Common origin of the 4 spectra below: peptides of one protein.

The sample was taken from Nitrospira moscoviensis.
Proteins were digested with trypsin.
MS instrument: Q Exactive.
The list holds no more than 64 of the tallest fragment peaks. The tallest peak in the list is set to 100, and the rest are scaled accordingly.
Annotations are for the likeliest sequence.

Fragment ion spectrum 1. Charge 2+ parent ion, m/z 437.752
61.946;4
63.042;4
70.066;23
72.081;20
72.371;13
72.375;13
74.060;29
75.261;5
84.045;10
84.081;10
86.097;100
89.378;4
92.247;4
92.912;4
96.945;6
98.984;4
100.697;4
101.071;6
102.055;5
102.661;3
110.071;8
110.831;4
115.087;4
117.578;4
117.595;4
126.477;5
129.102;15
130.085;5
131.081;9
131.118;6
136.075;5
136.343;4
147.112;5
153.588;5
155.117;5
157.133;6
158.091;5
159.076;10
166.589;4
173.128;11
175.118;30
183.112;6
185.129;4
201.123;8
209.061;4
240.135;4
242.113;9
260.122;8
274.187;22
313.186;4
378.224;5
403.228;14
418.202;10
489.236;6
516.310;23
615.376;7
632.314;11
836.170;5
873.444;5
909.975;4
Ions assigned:
mz,ion
86.097,L/I immonium
175.118,y1
74.060,a1
516.310,y4
274.187,y2
72.081,V immonium
403.228,y3
173.128,TV-CO internal
84.045,E-H2O immonium
159.076,b2
131.081,a2
242.113,b3-H2O
260.122,b3
201.123,TV internal
615.376,y5
183.112,TV-H2O internal
102.055,E immonium
158.091,y1-NH3
378.224,y7-H2O^2
First choice: TGTVIEVR 99%

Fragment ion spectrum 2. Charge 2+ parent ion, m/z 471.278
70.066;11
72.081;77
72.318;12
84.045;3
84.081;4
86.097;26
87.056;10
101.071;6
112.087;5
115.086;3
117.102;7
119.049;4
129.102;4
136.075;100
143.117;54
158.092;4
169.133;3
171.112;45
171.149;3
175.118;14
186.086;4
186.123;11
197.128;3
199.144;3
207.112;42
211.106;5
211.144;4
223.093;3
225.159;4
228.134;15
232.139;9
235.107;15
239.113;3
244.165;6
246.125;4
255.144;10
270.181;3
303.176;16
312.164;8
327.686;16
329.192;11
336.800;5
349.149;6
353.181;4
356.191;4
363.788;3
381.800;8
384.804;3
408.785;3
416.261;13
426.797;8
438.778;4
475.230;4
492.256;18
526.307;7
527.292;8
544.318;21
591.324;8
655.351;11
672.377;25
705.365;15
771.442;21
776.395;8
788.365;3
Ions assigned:
mz,ion
72.081,V immonium
143.117,a2
171.112,b2
86.097,L/I immonium
672.377,y6
544.318,y5
771.442,y7
303.176,y3
228.134,VQ internal
175.118,y1
416.261,y4
655.351,y6-NH3
232.139,y2
527.292,y5-NH3
101.071,Q immonium
112.087,R-NH3 immonium
356.191,VQQ internal
158.092,y1-NH3
171.149,VV-CO internal
84.045,Q-NH3 immonium
199.144,VV internal
270.181,b3
First choice: AVVQQLAGR 99%
Looks chimeric with: YANVYGPR/2 at m/z 470.24, with b2 235.107, y3 329.192, b3 349.149, y4 492.256, y5 591.324, y6 705.365

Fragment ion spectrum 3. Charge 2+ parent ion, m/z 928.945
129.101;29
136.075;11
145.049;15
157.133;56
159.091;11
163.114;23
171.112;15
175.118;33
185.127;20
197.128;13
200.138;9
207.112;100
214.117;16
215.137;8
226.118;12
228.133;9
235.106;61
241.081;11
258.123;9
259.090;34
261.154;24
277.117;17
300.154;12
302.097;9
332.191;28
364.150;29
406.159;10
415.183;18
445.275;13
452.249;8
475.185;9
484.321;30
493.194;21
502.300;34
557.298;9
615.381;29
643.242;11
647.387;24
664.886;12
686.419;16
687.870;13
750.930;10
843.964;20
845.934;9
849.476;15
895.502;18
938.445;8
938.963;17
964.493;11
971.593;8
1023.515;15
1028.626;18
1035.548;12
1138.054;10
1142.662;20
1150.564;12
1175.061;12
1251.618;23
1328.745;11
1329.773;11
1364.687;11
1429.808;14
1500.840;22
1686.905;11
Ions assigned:
mz,ion
207.112,a2
235.106,b2
502.300,y5
615.381,y6
129.101,y1-H2O
364.150,b3
332.191,y3
261.154,y2
1251.618,y12
493.194,b4
686.419,y7
849.476,y8
445.275,y4
1150.564,y11
1035.548,y10
1364.687,y13
136.075,Y immonium
964.493,y9
406.159,FEE internal
302.097,DAD internal
475.185,b4-H2O
First choice: SFEELTDADYALGLANK 99%

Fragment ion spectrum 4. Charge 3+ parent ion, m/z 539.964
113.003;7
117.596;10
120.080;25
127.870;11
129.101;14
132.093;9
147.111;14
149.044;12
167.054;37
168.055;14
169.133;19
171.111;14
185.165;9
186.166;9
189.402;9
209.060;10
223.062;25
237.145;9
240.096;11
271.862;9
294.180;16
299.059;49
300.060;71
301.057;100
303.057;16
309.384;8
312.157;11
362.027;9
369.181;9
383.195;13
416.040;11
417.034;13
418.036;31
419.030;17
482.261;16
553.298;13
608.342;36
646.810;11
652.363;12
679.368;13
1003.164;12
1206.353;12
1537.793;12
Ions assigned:
mz,ion
608.342,y6
120.080,F immonium
294.180,y2
482.261,b5
129.101,y1-H2O
147.111,y1
171.111,b2
553.298,b6
679.368,y7
652.363,b7
First choice: LGPVDAVVSTAGSAVFK 99%

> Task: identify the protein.
Aklaviketone reductase (NITMOv2_2254, A0A0K2GCI7).

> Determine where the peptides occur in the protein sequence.
AVVQQLAGR (15-23), LGPVDAVVSTAGSAVFK (53-69), SFEELTDADYALGLANK (70-86), TGTVIEVR (190-197).

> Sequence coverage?
51 of its 200 residues (26%).